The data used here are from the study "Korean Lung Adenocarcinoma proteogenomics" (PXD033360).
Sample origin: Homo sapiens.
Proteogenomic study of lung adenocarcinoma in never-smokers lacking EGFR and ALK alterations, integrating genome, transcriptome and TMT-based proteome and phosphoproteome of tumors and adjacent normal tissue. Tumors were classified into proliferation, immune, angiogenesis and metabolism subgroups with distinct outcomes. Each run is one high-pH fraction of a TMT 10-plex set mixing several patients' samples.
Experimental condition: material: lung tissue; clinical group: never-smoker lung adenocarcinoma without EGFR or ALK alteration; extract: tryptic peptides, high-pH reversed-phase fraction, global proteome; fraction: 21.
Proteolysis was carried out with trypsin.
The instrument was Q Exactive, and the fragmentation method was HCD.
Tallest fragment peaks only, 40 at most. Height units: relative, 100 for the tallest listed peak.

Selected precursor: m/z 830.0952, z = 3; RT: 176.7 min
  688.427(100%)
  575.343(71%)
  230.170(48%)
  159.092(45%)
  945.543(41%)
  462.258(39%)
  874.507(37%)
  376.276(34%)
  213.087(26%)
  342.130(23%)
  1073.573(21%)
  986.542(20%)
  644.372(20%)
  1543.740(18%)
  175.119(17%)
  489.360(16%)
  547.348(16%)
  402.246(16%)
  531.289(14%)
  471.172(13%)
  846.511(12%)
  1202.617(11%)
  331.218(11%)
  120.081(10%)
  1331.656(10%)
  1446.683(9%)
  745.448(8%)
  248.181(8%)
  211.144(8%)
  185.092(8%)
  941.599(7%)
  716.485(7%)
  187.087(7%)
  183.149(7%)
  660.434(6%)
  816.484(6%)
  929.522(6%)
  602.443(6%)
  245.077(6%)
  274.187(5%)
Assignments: 159.092 imm. W, 175.119 y1, 185.092 int. PD-CO, 213.087 int. PD, 230.170 tag ion, 245.077 int. DE, 274.187 y2, 331.218 b1, 342.130 int. PDE, 402.246 y3, 462.258 b2, 471.172 int. PDEE, 531.289 y4, 547.348 a3, 575.343 b3, 644.372 y5, 660.434 a4, 688.427 b4, 846.511 a5, 874.507 b5, 929.522 y7, 945.543 b6, 986.542 y8, 1073.573 y9, 1202.617 y10, 1331.656 y11, 1446.683 y12, 1543.740 y13
Possible peptides: {"(tmt)-TMILWAPDEESGVWLEQVR": 0.99}
Explained intensity: 84%
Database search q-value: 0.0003
Protein: Elongator complex protein 2 (ELP2, Q6IA86)
Taxon: Homo sapiens
Stretches of unproven order: V13-W14